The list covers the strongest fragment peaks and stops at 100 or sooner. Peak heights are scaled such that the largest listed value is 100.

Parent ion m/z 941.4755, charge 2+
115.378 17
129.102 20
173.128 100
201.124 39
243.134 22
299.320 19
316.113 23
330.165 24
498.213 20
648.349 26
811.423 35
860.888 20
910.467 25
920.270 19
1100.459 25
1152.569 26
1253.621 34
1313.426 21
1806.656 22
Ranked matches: {"SIEEGLTNQVYLEASTK": "very likely"}
Modified residues: none; Formula: C81H132N20O31; Calculated mass: 1880.9367 Da; Error: -0.2 ppm; Bonds covered: 7 of 16; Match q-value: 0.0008; Protein match: Vesicular-fusion protein SEC18 (H312_01155, A0A059F2H8); Location: 10-26; Observed mass: 1880.936 Da; Stretches of unproven order: S1-I2, E4-L6, N8-Q9, L12-K17
Peak assignments: 129.102: y1-H2O | 173.128: a2 | 201.124: b2 | 243.134: internal IE | 316.113: internal EEG | 330.165: b3 | 498.213: b5-H2O | 648.349: y6 | 811.423: y7 | 910.467: y8 | 1152.569: y10 | 1253.621: y11

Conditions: Sample from Anncaliia algerae. The sample: material: purified polar tubes from germinated spores; extract: total extract: 2.5% SDS with 100 mM DTT. The enzyme used for digestion was trypsin. Run on Q Exactive HF, fragmented with HCD.